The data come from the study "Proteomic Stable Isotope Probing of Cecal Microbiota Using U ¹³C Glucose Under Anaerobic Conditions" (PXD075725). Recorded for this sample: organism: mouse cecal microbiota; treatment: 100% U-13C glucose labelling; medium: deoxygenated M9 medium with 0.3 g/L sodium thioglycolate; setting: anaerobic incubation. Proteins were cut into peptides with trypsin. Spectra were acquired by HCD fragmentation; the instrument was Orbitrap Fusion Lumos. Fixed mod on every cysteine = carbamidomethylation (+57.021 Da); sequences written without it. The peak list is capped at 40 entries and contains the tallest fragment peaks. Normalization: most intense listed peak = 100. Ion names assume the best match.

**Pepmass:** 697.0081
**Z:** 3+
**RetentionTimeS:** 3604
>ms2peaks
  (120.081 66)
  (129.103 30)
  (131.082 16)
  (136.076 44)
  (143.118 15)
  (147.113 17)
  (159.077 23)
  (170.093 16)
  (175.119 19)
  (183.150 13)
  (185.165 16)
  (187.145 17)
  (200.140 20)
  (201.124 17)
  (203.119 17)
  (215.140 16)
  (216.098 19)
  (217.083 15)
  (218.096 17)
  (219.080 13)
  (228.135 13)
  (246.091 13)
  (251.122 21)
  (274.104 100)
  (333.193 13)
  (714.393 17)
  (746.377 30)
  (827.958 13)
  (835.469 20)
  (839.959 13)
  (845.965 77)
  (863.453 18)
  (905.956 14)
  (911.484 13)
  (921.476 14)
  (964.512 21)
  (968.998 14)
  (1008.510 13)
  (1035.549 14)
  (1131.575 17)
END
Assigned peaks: [(120.081, "imm F"), (136.076, "imm Y"), (175.119, "y1"), (251.122, "a2"), (905.956, "y16++"), (921.476, "y8"), (1008.510, "y9")]
Possible identities:
#1 FMEVVKDTMSGGENIYLR: low